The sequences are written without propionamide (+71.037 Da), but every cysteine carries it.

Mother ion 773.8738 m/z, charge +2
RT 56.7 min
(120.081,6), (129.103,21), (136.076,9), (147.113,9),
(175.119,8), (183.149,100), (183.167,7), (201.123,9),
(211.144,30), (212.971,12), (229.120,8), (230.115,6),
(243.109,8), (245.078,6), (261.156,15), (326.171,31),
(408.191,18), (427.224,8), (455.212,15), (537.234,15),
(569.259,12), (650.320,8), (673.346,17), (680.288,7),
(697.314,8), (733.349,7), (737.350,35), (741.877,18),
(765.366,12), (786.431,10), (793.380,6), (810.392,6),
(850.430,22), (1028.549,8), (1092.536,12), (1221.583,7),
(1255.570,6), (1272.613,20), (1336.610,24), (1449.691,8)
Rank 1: PIDENQLSLEM[Oxidation]NK
Confidence: firm
Modifications: oxidation on M11 | Theoretical neutral mass: 1545.7345 Da | Share of listed intensity explained: 84% | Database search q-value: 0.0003 | Species: Bos taurus | Precursor neutral mass: 1545.733 Da | Termini: one end was not made by the enzyme | Order taken from the database: none
Assignments:
129.103  y(1)-H2O+
147.113  y(1)+
183.149  a(2)+
201.123  int LS
211.144  b(2)+
229.120  int ID
243.109  int NQ
245.078  int DE
261.156  y(2)+
326.171  b(3)+
408.191  y(3)+
455.212  b(4)+
537.234  y(4)+
569.259  b(5)+
650.320  y(5)+
680.288  b(6)-NH3+
697.314  b(6)+
737.350  y(6)+
741.877  precursor-CH4SO++
765.366  precursor-NH3++
786.431  y(7)-CH4SO+
793.380  b(7)-NH3+
810.392  b(7)+
850.430  y(7)+
1092.536  y(9)+
1221.583  y(10)+
1272.613  y(11)-CH4SO+
1336.610  y(11)+
1449.691  y(12)+

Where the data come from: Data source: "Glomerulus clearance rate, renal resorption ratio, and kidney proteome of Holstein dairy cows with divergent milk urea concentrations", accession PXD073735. Species: Bos taurus. Conditions of this sample: strain: German Holstein; material: kidney cortex and medulla; medium: total mixed ration, 15% crude protein. The proteins had been digested by trypsin. Spectra were acquired on Q Exactive HF.